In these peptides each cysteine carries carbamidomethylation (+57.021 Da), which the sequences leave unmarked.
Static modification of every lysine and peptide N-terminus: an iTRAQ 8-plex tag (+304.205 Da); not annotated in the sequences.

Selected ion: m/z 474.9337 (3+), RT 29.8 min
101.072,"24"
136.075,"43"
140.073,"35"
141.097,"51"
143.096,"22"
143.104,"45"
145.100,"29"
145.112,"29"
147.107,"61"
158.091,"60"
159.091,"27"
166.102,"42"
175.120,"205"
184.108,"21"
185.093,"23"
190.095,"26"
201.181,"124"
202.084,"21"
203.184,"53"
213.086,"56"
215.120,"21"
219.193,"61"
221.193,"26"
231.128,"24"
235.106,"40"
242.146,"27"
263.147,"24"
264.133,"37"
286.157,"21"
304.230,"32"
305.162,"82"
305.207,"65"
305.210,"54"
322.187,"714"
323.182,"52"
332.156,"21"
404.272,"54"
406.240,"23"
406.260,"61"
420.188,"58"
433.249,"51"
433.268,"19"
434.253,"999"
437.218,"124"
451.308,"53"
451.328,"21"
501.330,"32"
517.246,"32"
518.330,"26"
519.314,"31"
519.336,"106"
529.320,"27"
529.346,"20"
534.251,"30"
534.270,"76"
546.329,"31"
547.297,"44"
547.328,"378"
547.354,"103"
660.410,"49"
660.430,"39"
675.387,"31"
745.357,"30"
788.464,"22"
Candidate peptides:
1. LELSEPQFR, 75%
2. LELDTERSR, 15%
Measured neutral mass: 1421.779 Da
Matched peaks under the best match:
101.072,"24" (imm(Q))
136.075,"43" (?)
140.073,"35" (?)
141.097,"51" (?)
143.096,"22" (?)
143.104,"45" (?)
145.100,"29" (?)
145.112,"29" (?)
147.107,"61" (?)
158.091,"60" (y1-17)
159.091,"27" (?)
166.102,"42" (?)
175.120,"205" (y1)
184.108,"21" (?)
185.093,"23" (?)
190.095,"26" (?)
201.181,"124" (?)
202.084,"21" (?)
203.184,"53" (?)
213.086,"56" (?)
215.120,"21" (?)
219.193,"61" (?)
221.193,"26" (?)
231.128,"24" (?)
235.106,"40" (?)
242.146,"27" (?)
263.147,"24" (?)
264.133,"37" (?)
286.157,"21" (?)
304.230,"32" (?)
305.162,"82" (y2-17)
305.207,"65" (?)
305.210,"54" (?)
322.187,"714" (y2)
323.182,"52" (?)
332.156,"21" (?)
404.272,"54" (?)
406.240,"23" (?)
406.260,"61" (?)
420.188,"58" (?)
433.249,"51" (?)
433.268,"19" (?)
434.253,"999" (?)
437.218,"124" (?)
451.308,"53" (?)
451.328,"21" (?)
501.330,"32" (?)
517.246,"32" (?)
518.330,"26" (?)
519.314,"31" (?)
519.336,"106" (a2)
529.320,"27" (b2-18)
529.346,"20" (?)
534.251,"30" (?)
534.270,"76" (?)
546.329,"31" (?)
547.297,"44" (y4)
547.328,"378" (?)
547.354,"103" (?)
660.410,"49" (?)
660.430,"39" (b3)
675.387,"31" (?)
745.357,"30" (y6-18)
788.464,"22" (?)

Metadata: Organism: Felis catus. Experimental condition: time: 7 days post-infection. Proteolytic enzyme: trypsin. The instrument was TripleTOF 5600.